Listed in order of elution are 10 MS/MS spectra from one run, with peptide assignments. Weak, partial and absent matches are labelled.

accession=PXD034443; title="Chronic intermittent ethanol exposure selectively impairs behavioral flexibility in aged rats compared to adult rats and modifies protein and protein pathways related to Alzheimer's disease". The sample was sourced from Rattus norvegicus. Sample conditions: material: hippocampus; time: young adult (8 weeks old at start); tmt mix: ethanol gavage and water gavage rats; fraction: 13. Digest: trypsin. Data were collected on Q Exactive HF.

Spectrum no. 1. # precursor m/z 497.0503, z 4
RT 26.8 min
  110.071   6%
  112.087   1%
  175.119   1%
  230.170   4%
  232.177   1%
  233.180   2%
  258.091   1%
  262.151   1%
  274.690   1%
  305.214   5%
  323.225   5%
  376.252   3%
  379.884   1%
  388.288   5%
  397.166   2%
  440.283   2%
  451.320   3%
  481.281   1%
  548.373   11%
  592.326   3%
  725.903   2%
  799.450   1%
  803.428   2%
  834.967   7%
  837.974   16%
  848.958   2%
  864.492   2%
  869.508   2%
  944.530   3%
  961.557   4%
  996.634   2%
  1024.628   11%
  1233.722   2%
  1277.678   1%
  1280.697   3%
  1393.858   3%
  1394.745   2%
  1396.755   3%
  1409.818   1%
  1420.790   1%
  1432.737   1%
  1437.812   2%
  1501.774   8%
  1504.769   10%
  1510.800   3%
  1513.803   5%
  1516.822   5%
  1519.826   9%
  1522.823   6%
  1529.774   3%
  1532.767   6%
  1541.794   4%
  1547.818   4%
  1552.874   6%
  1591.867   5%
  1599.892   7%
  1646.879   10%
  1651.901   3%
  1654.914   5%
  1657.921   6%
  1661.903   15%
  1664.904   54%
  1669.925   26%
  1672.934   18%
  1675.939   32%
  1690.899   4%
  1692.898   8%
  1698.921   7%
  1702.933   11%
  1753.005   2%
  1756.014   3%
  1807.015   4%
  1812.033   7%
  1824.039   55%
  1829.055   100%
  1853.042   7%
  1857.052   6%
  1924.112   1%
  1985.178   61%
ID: [TMTpro]-ASEK[TMTpro]PC[Carbamidomethyl]RPK[TMTpro]
Posterior probability: 85%
Close rivals: -
Elemental formula: C68[13C]21H152N18[15N]6O23S
Bond coverage: 5 of 8
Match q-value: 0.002
Measured neutral mass: 1984.172 Da
Specificity: one end was not made by the enzyme
Residues whose order the peaks leave open: S2-E3, P5-R7
Explained peaks:
ion	m/z
y1	451.320
y2	548.373
y2^2	274.690
y5	961.557
y5^2	481.281
y6	1393.858
b1	376.252
b3	592.326
b4	1024.628
b7	1437.812
y5-NH3	944.530
b7-NH3	1420.790
a4	996.634
a7	1409.818
parent	1985.178
Imm-R-NH3	112.087
cleaved tag	305.214

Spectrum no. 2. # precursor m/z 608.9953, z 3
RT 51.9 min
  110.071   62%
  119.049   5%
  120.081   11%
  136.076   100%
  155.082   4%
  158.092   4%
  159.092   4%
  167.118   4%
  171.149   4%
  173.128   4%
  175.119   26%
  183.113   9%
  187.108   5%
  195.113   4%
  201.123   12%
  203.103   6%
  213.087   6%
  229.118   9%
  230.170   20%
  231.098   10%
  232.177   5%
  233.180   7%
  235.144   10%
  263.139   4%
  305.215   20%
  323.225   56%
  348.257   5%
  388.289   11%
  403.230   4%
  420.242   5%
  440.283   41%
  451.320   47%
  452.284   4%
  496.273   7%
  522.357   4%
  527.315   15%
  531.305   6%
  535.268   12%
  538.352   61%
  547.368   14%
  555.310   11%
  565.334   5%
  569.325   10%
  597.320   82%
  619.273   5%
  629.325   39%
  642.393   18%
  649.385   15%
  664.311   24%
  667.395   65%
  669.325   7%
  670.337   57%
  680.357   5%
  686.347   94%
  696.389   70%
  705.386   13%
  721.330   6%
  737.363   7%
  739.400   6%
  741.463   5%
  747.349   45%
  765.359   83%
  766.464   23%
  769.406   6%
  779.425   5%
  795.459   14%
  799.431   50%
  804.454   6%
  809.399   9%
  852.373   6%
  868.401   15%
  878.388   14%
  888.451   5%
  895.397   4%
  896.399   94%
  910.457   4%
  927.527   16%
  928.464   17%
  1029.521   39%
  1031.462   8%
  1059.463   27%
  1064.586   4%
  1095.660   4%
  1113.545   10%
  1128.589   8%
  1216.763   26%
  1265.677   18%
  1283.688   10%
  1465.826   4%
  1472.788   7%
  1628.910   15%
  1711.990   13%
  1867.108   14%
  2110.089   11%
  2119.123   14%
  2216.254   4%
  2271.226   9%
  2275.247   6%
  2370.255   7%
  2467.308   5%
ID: [TMTpro]-YEVVTELGPEEVR with an M+1 precursor
Posterior probability: 99%
Close rivals: -
Elemental formula: C75[13C]7H131N17[15N]2O27
Bond coverage: 8 of 12
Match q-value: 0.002
Measured neutral mass: 1823.964 Da (M+1 peak)
Residues whose order the peaks leave open: Y1-E2, T5-E6, P9-E10, E11-V12
Explained peaks:
ion	m/z
y1	175.119
y3	403.230
y5	629.325
y6	686.347
y7	799.431
y9	1029.521
y10	1128.589
b2	597.320
b3	696.389
b4	795.459
y1-NH3	158.092
y6-NH3	669.325
y8-H2O	910.457
y12-NH3^2	670.337
a1	440.283
a2	569.325
Imm-Y	136.076
cleaved tag	305.215

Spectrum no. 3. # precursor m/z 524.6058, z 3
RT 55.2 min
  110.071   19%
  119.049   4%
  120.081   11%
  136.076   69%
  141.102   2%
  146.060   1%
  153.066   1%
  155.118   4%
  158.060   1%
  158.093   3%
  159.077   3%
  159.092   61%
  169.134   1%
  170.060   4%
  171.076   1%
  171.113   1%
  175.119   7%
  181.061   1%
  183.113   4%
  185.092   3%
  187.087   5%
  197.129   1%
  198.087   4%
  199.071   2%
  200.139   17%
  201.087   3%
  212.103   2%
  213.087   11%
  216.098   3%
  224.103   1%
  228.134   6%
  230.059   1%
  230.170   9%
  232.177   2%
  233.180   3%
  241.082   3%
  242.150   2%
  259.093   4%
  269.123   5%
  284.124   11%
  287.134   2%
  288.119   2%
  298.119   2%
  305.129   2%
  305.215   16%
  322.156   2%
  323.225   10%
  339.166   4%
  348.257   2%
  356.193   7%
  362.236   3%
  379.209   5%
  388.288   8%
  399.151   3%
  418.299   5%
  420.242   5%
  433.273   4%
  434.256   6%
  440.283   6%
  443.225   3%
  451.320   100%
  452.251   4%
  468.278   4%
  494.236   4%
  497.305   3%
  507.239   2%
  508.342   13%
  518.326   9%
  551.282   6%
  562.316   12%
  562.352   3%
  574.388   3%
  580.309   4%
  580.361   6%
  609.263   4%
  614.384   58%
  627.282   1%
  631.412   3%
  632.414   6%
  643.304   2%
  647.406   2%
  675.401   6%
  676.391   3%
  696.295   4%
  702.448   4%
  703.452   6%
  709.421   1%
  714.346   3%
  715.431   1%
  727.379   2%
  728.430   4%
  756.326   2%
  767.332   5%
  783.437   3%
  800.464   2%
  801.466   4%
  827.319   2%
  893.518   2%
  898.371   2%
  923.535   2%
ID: NLQSAEEWYK[TMTpro]
Posterior probability: 99%
Close rivals: -
Elemental formula: C65[13C]7H107N15[15N]2O22
Bond coverage: 7 of 9
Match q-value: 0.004
Measured neutral mass: 1570.796 Da
Residues whose order the peaks leave open: N1-L2, A5-E6
Explained peaks:
ion	m/z
y1	451.320
y2	614.384
y3	800.464
b2	228.134
b3	356.193
b4	443.225
b6	643.304
y3-NH3	783.437
b3-NH3	339.166
a2	200.139
SA internal	159.077
QS-H2O internal	198.087
AE internal	201.087
QS internal	216.098
EE-H2O internal	241.082
LQ internal	242.150
EE internal	259.093
QSA-H2O internal	269.123
QSA internal	287.134
SAE internal	288.119
Imm-Y	136.076
Imm-W	159.092
cleaved tag	305.215

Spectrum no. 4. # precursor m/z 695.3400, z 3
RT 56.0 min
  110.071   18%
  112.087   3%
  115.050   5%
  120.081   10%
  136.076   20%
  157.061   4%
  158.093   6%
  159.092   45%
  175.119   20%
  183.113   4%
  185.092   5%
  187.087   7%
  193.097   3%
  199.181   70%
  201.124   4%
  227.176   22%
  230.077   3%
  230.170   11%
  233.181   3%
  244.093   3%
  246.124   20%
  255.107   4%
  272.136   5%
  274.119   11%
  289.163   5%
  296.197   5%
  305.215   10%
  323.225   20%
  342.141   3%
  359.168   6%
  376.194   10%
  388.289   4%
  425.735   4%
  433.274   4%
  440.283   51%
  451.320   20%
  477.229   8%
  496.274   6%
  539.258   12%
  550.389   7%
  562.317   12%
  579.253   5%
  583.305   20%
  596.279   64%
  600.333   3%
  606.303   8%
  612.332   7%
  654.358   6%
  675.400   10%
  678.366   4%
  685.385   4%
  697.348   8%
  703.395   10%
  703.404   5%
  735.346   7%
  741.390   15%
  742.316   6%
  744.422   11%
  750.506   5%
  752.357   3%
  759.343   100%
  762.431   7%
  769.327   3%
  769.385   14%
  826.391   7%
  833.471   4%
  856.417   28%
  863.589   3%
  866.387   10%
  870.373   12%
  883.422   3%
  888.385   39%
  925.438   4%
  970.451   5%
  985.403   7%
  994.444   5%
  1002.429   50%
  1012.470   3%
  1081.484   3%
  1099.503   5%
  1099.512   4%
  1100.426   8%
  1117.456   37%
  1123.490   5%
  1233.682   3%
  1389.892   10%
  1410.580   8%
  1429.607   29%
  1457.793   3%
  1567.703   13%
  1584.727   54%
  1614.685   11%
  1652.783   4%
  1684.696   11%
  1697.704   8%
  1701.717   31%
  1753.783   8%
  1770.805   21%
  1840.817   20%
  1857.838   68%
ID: [TMTpro]-LISWYDNEYGYSNR
Posterior probability: 90%
Close rivals: -
Elemental formula: C89[13C]7H135N21[15N]2O29
Bond coverage: 9 of 13
Measured neutral mass: 2082.998 Da
Residues whose order the peaks leave open: L1-Y5
Explained peaks:
ion	m/z
y1	175.119
y2	289.163
y3	376.194
y4	539.258
y5	596.279
y6	759.343
y7	888.385
y8	1002.429
y9	1117.456
y1-NH3	158.093
y2-NH3	272.136
y3-NH3	359.168
y5-NH3	579.253
y6-NH3	742.316
y7-H2O	870.373
y8-NH3	985.403
y9-NH3	1100.426
Imm-R-NH3	112.087
Imm-Y	136.076
Imm-W	159.092
cleaved tag	305.215

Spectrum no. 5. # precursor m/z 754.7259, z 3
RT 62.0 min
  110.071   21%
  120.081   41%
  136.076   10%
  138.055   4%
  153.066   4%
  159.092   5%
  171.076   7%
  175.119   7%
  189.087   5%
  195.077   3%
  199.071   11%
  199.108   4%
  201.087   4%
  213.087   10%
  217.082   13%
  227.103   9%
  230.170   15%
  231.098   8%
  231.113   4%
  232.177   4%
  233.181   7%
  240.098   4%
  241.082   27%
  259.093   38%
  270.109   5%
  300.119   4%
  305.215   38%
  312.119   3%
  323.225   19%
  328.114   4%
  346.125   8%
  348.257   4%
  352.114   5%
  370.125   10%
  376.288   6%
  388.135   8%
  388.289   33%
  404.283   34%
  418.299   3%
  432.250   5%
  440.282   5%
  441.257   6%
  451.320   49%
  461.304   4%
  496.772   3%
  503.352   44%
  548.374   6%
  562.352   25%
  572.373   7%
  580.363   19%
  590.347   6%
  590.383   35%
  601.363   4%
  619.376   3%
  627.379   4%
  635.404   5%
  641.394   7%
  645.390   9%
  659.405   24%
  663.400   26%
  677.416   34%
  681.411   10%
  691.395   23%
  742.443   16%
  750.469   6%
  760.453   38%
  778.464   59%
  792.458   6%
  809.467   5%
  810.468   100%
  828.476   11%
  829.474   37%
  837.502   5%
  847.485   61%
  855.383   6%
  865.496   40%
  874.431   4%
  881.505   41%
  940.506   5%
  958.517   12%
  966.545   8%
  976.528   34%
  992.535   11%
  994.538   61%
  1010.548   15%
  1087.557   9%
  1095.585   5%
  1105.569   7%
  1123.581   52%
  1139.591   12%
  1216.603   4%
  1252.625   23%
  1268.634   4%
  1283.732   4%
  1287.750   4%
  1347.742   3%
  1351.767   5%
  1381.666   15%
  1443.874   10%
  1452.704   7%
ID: unidentified
Measured neutral mass: 2261.156 Da

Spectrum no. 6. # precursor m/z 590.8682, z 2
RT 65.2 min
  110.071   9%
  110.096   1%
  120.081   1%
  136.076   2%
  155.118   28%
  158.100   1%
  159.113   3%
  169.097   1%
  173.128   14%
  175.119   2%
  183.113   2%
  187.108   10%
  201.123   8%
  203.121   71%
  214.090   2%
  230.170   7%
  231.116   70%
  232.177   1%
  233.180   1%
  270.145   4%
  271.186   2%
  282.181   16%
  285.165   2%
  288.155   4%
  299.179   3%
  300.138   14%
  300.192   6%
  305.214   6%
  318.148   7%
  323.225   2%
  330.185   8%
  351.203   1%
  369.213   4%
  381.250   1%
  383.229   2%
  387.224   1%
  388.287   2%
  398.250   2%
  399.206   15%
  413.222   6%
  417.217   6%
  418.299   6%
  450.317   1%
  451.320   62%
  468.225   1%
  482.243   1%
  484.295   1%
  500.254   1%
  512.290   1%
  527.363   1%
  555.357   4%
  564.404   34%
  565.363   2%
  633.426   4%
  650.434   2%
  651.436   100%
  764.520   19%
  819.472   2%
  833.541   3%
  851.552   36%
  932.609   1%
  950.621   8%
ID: VMVSISLK[TMTpro]
Posterior probability: 99%
Close rivals: -
Elemental formula: C47[13C]7H98N10[15N]2O14S
Bond coverage: 6 of 7
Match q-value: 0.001
Measured neutral mass: 1179.722 Da
Residues whose order the peaks leave open: V1-M2
Explained peaks:
ion	m/z
y1	451.320
y2	564.404
y3	651.436
y4	764.520
y5	851.552
y6	950.621
b2	231.116
b3	330.185
b4	417.217
y3-H2O	633.426
y5-H2O	833.541
y6-H2O	932.609
b4-H2O	399.206
b5-H2O	512.290
a2	203.121
VS-CO internal	159.113
VS-H2O internal	169.097
SI-CO internal	173.128
SI-H2O internal	183.113
VS internal	187.108
SI internal	201.123
SIS-H2O internal	270.145
VSI-H2O internal	282.181
SIS internal	288.155
MVS-H2O internal	300.138
VSI internal	300.192
MVS internal	318.148
VSIS internal	387.224
cleaved tag	305.214

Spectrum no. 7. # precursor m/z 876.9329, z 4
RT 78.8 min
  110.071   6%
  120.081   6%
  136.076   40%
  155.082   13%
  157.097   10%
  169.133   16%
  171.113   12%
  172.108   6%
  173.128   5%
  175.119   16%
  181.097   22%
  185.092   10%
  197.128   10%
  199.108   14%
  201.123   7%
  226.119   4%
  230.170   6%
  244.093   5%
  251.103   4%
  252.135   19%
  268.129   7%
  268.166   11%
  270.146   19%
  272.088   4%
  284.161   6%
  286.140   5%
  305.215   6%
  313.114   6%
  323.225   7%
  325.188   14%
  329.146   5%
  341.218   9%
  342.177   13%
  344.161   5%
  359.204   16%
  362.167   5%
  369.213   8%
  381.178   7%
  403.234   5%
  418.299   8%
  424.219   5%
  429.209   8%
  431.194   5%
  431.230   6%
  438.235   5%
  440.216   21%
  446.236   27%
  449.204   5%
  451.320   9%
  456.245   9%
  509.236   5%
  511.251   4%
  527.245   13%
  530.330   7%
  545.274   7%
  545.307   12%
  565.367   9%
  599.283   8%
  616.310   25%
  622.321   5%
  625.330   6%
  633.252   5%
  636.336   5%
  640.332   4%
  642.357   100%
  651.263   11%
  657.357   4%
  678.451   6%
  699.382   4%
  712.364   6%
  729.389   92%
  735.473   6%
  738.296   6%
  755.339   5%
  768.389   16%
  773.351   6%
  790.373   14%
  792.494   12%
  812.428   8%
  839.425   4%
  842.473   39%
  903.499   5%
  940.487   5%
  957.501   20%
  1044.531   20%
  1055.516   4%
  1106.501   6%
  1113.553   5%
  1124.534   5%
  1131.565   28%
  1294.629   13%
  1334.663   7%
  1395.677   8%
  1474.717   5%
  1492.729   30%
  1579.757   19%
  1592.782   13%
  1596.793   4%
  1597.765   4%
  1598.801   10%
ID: SSPGLYNAPVQDSLQPTAVSPTYSSDISPVSPSR
Posterior probability: 90%
Close rivals: -
Elemental formula: C152H238N40O55
Bond coverage: 16 of 33
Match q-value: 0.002
Measured neutral mass: 3503.702 Da
Residues whose order the peaks leave open: S1-G4, L5-A8, P9-V19, P32-S33
Explained peaks:
ion	m/z
y1	175.119
y3	359.204
y4	446.236
y5	545.307
y6	642.357
y7	729.389
y8	842.473
y9	957.501
y10	1044.531
y11	1131.565
y12	1294.629
y13	1395.677
y14	1492.729
y15	1579.757
b4	329.146
b8	790.373
y3-NH3	342.177
y4-NH3	429.209
y6-NH3	625.330
y7-NH3	712.364
y11-H2O	1113.553
y14-H2O	1474.717
b5-H2O	424.219
b8-NH3	773.351
PG internal	155.082
SP-CO internal	157.097
PV-CO internal	169.133
GL internal	171.113
SL-CO internal	173.128
PT-H2O internal	181.097
SP internal	185.092
PV internal	197.128
PT internal	199.108
SL internal	201.123
QP internal	226.119
QD internal	244.093
YS internal	251.103
PTA-H2O internal	252.135
SPT-H2O internal	268.129
PGL internal	268.166
PTA internal	270.146
VSP internal	284.161
SPT internal	286.140
PVQ internal	325.188
PTAV internal	369.213
PGLY internal	431.230
PVQD internal	440.216
SPTY internal	449.204
PTAVS internal	456.245
PVQDS internal	527.245
PGLYN internal	545.274
PGLYNA internal	616.310
PVQDSL internal	640.332
PTYSSD internal	651.263
Imm-Y	136.076

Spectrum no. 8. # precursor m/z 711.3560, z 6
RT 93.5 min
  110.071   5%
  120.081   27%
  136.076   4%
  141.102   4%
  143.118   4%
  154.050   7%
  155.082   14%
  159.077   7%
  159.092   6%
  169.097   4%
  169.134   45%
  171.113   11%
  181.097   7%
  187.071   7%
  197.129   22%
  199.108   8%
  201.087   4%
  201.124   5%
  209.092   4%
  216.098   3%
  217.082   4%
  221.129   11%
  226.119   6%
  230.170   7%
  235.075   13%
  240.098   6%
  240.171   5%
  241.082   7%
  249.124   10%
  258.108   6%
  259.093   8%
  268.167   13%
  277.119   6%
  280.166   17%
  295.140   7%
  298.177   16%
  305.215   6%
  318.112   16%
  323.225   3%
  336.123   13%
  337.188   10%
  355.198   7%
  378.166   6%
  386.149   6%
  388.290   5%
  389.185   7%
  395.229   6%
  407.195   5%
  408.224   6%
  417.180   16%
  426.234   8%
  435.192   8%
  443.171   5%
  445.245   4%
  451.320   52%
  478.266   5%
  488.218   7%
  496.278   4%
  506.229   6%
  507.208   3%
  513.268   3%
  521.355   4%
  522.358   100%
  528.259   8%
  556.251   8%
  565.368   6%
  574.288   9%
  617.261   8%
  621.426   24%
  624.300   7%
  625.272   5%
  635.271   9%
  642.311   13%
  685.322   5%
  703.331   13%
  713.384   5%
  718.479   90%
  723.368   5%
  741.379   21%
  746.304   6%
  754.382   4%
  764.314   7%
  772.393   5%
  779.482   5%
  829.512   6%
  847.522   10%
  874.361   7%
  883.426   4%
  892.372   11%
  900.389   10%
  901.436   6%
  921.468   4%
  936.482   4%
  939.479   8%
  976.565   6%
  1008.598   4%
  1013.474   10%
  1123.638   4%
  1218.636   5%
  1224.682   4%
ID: SM[Oxidation]TVAEEQPAGC[Carbamidomethyl]GLSAGELPGLSASEVPTPVTFEEPVAK[TMTpro]
Posterior probability: 90%
Close rivals: -
Elemental formula: C178[13C]7H297N43[15N]2O65S2
Bond coverage: 15 of 38
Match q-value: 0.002
Measured neutral mass: 4262.092 Da
Residues whose order the peaks leave open: S1-M2, P9-V31
Explained peaks:
ion	m/z
y1	451.320
y2	522.358
y3	621.426
y4	718.479
y5	847.522
y6	976.565
y7	1123.638
y8	1224.682
b2	235.075
b3	336.123
b4	435.192
b5	506.229
b6	635.271
b7	764.314
b8	892.372
y5-H2O	829.512
b3-H2O	318.112
b4-H2O	417.180
b5-H2O	488.218
b6-H2O	617.261
b7-H2O	746.304
b8-H2O	874.361
a4	407.195
PA-CO internal	141.102
VA-CO internal	143.118
PG internal	155.082
SA internal	159.077
PA internal	169.097
VP-CO internal	169.134
VA internal	171.113
PT-H2O internal	181.097
GE internal	187.071
VP internal	197.129
PT internal	199.108
AE internal	201.087
TV internal	201.124
SAG internal	216.098
SE internal	217.082
TF-CO internal	221.129
QP internal	226.119
EQ-H2O internal	240.098
EE-H2O internal	241.082
TF internal	249.124
EQ internal	258.108
EE internal	259.093
LPG internal	268.167
FE internal	277.119
VPT-H2O internal	280.166
VPT internal	298.177
PGLS internal	355.198
TFE internal	378.166
PAGC[Carbamidomethyl] internal	386.149
VPTP internal	395.229
PGLSA internal	426.234
PAGC[Carbamidomethyl]G internal	443.171
PVTF internal	445.245
PTPVT internal	496.278
TFEE internal	507.208
PGLSAS internal	513.268
PVTFE internal	574.288
PVTFEE internal	703.331
Imm-F	120.081
cleaved tag	305.215

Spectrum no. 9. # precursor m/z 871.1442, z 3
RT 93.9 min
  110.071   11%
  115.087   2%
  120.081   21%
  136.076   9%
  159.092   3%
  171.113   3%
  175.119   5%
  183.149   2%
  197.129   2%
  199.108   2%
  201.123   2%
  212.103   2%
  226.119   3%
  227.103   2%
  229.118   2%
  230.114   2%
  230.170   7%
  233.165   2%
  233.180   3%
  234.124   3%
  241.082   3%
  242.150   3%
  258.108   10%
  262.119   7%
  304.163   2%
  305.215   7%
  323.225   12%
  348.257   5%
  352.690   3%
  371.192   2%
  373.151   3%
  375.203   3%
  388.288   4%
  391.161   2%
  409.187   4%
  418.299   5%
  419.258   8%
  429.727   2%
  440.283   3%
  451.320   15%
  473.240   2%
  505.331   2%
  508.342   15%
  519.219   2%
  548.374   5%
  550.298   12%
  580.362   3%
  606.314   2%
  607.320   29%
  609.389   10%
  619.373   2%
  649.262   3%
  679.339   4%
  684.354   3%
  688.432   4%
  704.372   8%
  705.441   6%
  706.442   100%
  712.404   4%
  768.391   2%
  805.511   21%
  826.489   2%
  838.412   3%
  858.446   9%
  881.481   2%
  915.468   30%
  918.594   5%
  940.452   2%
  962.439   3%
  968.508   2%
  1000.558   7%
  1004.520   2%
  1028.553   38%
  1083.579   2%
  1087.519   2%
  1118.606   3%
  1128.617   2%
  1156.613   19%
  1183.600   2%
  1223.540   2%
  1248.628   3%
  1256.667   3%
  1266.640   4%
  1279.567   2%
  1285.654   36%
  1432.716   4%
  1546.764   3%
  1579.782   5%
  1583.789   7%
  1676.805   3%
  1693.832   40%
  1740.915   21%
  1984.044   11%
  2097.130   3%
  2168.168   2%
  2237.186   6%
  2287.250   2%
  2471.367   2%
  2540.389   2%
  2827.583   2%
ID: [TMTpro]-NMGPPGGLQEFNFIVPTGK[TMTpro]
Posterior probability: 99%
Close rivals: -
Elemental formula: C107[13C]14H189N25[15N]4O32S
Bond coverage: 17 of 18
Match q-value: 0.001
Measured neutral mass: 2610.411 Da
Specificity: one end was not made by the enzyme
Residues whose order the peaks leave open: P5-G6
Explained peaks:
ion	m/z
y1	451.320
y2	508.342
y3	609.389
y4	706.442
y5	805.511
y6	918.594
b1	419.258
b2	550.298
b3	607.320
b4	704.372
b6	858.446
b7	915.468
b8	1028.553
b9	1156.613
b10	1285.654
b11	1432.716
b12	1546.764
b13	1693.832
y4-H2O	688.432
b13-NH3	1676.805
a8	1000.558
a9	1128.617
GL internal	171.113
VP internal	197.129
PT internal	199.108
PGG internal	212.103
QE-CO internal	230.114
FN-CO internal	234.124
LQ internal	242.150
QE internal	258.108
FN internal	262.119
LQE internal	371.192
EFN-H2O internal	373.151
NFI internal	375.203
EFN internal	391.161
FNF internal	409.187
QEFN internal	519.219
Imm-F	120.081
cleaved tag	305.215

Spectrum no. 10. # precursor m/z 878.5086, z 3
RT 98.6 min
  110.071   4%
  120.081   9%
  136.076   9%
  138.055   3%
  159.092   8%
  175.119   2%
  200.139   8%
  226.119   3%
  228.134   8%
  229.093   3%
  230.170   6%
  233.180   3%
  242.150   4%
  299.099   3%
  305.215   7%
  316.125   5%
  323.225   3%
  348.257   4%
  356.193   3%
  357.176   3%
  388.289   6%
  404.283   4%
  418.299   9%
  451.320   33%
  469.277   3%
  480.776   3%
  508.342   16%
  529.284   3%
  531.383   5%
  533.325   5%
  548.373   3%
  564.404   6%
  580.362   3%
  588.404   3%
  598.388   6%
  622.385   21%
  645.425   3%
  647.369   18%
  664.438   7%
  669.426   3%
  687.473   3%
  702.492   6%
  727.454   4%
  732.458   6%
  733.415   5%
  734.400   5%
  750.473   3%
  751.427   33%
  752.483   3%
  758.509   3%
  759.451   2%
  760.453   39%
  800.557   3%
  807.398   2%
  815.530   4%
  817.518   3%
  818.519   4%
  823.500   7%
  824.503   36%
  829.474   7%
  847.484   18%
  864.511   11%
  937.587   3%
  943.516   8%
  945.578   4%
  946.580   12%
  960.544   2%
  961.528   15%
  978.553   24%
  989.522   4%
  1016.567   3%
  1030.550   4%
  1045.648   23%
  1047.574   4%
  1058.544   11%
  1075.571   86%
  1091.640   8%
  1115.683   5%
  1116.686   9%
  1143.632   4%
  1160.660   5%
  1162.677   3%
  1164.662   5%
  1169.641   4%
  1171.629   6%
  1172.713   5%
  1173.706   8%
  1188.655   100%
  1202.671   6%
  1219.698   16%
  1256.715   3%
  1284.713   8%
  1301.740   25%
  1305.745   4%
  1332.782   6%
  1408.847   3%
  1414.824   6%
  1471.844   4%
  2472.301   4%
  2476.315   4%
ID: [TMTpro]-LDNISNNLLIGAINIENGK[TMTpro]
Posterior probability: 99%
Close rivals: -
Elemental formula: C103[13C]14H199N27[15N]4O36
Bond coverage: 18 of 18
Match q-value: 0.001
Measured neutral mass: 2632.504 Da
Specificity: one end was not made by the enzyme
Residues whose order the peaks leave open: none
Explained peaks:
ion	m/z
y1	451.320
y2	508.342
y3	622.385
y4	751.427
y5	864.511
y6	978.553
y7	1091.640
y8	1162.677
y9	1219.698
y10	1332.782
b1	418.299
b2	533.325
b3	647.369
b4	760.453
b5	847.484
b6	961.528
b7	1075.571
b8	1188.655
b9	1301.740
b10	1414.824
b11	1471.844
y4-H2O	733.415
y4-NH3	734.400
y6-H2O	960.544
y6-H2O^2	480.776
y9-NH3	1202.671
b5-H2O	829.474
b6-H2O	943.516
b7-NH3	1058.544
b8-NH3	1171.629
b9-NH3	1284.713
a4	732.458
a7	1047.574
a8	1160.660
NI-CO internal	200.139
NI internal	228.134
NN internal	229.093
IGA internal	242.150
SNN internal	316.125
GAIN internal	356.193
NIE internal	357.176
cleaved tag	305.215